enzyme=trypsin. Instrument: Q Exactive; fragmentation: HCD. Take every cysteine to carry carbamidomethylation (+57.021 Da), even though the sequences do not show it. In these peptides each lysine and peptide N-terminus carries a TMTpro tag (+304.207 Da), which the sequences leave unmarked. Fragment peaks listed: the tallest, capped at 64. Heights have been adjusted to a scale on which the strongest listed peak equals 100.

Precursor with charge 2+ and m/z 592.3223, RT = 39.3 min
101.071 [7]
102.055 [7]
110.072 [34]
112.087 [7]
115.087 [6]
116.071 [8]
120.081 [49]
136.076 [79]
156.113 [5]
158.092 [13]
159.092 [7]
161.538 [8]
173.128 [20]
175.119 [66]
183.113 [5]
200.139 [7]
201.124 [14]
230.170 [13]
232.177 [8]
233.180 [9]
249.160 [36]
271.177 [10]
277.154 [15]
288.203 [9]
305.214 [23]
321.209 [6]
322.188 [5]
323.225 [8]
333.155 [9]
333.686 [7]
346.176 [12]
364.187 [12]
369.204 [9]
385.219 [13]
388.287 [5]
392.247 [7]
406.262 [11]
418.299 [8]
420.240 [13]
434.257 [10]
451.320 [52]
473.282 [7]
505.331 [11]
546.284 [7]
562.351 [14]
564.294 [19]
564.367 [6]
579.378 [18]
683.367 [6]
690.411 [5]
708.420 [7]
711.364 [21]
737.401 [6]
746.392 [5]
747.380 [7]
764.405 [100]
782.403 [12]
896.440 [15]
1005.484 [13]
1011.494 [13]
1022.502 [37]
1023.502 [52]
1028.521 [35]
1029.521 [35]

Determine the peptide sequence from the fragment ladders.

For the precursor at m/z 592.3223 in charge state 2+, the neutral mass is 1182.630 Da.

We read the y series from the C-terminus, starting from water plus a proton (19.018):
y1 175.119: +156.101 = R
y2 288.203: +113.084 = L/I
y4 473.282: +185.079 = a gap that may be A + N, or G + Q (this step gives no order)
y? 764.405: +291.123 = a gap that may be Q + Y (this step gives no order)
MH+ minus the last y ion: 419.23 = maybe D, after taking off the terminal +304.21

The b series is read from the N-terminus and starts from a proton (1.007):
b1 420.240: +419.233 = maybe D, after taking off the terminal +304.21
b3 564.294: +144.054 = a gap that may be G + S (this step gives no order)
b4 711.364: +147.070 = F
b5 782.403: +71.039 = A
b6 896.440: +114.037 = N
Subtract the last b ion from the whole peptide (MH+, less water): 269.19 = a gap that may be L/I + R (this step gives no order)

Sequence with mass gaps: {419.233}{144.054}FANLR. L is written for L/I.

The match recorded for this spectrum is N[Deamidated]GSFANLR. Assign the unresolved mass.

Gap 419.233 -> [TMTpro]-N[Deamidated] (419.234)
Gap 144.054 -> GS (144.053)
Total: 1182.632 Da calculated, 1182.630 Da from the precursor.

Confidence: 99%
Labelled peaks: 112.09 [imm. R-NH3], 120.08 [imm. F], 158.09 [y1-NH3], 175.12 [y1], 271.18 [y2-NH3], 288.20 [y2], 305.21 [intact tag], 333.16 [int(FAN)], 385.22 [y3-NH3], 392.25 [a1], 420.24 [b1], 473.28 [y4], 546.28 [b3-H2O], 564.29 [b3], 683.37 [a4], 711.36 [b4], 746.39 [y7-H2O], 747.38 [y7-NH3], 764.41 [y7], 782.40 [b5], 896.44 [b6]